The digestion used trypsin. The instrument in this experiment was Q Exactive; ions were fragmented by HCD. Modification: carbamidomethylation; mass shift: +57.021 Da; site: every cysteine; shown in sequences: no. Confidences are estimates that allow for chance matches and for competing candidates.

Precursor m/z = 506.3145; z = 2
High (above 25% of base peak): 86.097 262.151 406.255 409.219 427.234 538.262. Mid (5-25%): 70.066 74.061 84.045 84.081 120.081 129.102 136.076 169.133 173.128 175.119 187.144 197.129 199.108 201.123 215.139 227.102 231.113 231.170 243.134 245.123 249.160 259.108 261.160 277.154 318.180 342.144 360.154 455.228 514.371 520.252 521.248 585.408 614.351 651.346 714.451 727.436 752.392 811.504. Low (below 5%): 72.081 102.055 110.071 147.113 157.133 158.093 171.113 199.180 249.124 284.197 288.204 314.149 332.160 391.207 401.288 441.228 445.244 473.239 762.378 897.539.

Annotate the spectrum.
175.119 → y1 +R
288.204 → y2 +I
401.288 → y3 +L
514.371 → y4 +I
585.408 → y5 +A
714.451 → y6 +E
811.504 → y7 +P
406.255 → y7++
201.123 → b2 +LS
158.093 → y1-NH3
173.128 → a2
70.066 → imm(P)
84.045 → imm(E-H2O)
86.097 → imm(L/I)
102.055 → imm(E)

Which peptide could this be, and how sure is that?
LSPEAILIR [0.99]

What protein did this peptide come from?
Fimbrin (PSYICH_LOCUS4204, A0A9P0CKT6), residues 264 to 272.

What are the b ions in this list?
b2.

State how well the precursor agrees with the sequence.
The theoretical value, m/z 506.3135, yields a relative error of +2.0 ppm.

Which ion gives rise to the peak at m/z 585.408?
m/z 585.408 is due to y5, that is, the last 5 residues (AILIR), charge 1+.